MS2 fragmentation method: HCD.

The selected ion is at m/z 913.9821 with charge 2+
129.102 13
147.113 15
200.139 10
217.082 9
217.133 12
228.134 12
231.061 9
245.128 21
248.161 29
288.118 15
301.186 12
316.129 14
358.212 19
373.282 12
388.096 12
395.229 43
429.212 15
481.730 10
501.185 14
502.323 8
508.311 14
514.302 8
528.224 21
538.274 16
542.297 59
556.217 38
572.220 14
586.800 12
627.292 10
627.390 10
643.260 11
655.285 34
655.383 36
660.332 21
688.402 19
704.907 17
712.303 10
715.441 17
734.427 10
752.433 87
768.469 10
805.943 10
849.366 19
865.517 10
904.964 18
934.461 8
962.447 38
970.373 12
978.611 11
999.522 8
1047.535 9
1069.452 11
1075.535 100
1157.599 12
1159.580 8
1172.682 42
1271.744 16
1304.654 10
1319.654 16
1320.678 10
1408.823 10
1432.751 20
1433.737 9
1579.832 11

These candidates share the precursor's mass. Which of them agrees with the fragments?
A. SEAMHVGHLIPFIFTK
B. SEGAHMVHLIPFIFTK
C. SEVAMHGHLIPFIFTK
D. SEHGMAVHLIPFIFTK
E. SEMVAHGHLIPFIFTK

The answer is SEAMHVGHLIPFIFTK, option A. A count of matched b and y ions gives 27 for A, 21 for B, 23 for C, 21 for D and 23 for E.

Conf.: very high
Fragment assignments: y1 (147.113), y2 (248.161), y3 (395.229), y4 (508.311), y5 (655.383), y6 (752.433), y7 (865.517), y8 (978.611), y10 (1172.682), y11 (1271.744), y12 (1408.823), y12 2+ (704.907), y14 2+ (805.943), b2 (217.082), b3 (288.118), b5 (556.217), b6 (655.285), b7 (712.303), b8 (849.366), b9 (962.447), b9 2+ (481.730), b10 (1075.535), b10 2+ (538.274), b11 2+ (586.800), b12 (1319.654), b12 2+ (660.332), b13 (1432.751), y1-H2O (129.102), y6-H2O (734.427), a5 (528.224), a6 (627.292), a9 (934.461), a10 (1047.535), internal PF-CO (217.133), internal PF (245.128), internal IPF (358.212)